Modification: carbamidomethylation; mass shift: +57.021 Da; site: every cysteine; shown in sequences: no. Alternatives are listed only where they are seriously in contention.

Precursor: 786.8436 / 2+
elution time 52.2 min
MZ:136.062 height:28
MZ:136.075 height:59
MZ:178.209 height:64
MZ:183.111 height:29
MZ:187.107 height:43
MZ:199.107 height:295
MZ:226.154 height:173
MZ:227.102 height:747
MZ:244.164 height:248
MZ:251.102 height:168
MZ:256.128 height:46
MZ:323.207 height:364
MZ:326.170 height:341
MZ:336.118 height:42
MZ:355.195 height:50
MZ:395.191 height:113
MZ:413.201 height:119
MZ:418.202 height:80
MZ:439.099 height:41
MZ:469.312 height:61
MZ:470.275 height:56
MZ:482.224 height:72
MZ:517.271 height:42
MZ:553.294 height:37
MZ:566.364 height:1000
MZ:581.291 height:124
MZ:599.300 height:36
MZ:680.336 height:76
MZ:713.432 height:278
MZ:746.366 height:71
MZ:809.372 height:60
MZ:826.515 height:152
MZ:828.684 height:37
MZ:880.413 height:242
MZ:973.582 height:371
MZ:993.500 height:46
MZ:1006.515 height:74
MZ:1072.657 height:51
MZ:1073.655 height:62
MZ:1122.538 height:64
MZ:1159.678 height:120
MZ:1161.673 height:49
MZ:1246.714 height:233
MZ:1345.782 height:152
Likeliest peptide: DYGDEIAEYVGEGR [0.90]
Formula: C67H97N17O27
Interpreted peaks:
imm Y 136.075
a(2) 251.102
b(3) 336.118
y(4) 418.202
y(5) 517.271
y(6) 680.336
y(7) 809.372
y(8) 880.413
y(9) 993.500
y(10) 1122.538

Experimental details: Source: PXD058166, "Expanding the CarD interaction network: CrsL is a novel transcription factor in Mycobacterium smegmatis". The sample was prepared from Mycolicibacterium smegmatis. Conditions of this sample: material: cells; genotype: ApeB-FLAG; treatment: anhydrotetracycline induction; dose: 10 ng/mL anhydrotetracycline; time: stationary phase (24 h); medium: Middlebrook 7H9 with 0.2% glycerol and 0.05% Tween 80; extract: anti-FLAG immunoprecipitation eluate. The protease used was trypsin. Precursors were fragmented using HCD; instrument: Orbitrap Fusion Lumos.